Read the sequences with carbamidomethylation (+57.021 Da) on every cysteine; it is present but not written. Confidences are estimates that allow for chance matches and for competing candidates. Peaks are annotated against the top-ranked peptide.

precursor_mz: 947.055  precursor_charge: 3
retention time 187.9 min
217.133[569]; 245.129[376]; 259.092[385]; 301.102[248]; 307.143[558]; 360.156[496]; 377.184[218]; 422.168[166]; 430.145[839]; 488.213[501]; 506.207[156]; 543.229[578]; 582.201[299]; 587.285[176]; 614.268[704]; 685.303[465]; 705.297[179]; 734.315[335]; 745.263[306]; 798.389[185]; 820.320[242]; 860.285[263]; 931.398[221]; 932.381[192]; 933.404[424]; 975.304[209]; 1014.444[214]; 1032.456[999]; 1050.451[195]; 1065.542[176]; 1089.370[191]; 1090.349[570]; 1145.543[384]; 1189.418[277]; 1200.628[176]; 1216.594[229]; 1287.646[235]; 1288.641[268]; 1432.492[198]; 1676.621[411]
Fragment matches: 307.143 [y2 +CK], 422.168 [y3 +D], 582.201 [y4 +C], 745.263 [y5 +Y], 860.285 [y6 +D], 975.304 [y7 +D], 1090.349 [y8 +N(deam)], 1189.418 [y9 +V], 1432.492 [y11 +DQ], 1676.621 [y13 +PF], 245.129 [b2 +PF], 506.207 [b4 +TC], 734.315 [b6 +LD], 1050.451 [b10], 931.398 [b9-H2O], 1032.456 [b10-H2O], 1145.543 [b11-H2O], 217.133 [a2], 360.156 [internal-PFD], 488.213 [internal-PFDQ], 587.285 [internal-PFDQV]
Rank 1: PFTCLDGSATIPFDQVN(deam)DDYCDCK, 0.98
Modifications: deamidation on N17
Explained intensity: 55%
Cleavages seen: 14 of 23
Order not fixed by the main ion series: P1-F2, T3-C4, L5-D6, G7-T10, P12-F13, D14-Q15, C23-K24

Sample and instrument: Sample origin: Homo sapiens. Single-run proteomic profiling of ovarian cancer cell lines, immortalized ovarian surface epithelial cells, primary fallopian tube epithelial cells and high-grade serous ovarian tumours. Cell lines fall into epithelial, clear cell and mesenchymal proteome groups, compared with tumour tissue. Experimental condition: material: cell line; strain: OVSAHO. The protease here was trypsin. The fragmentation method was HCD.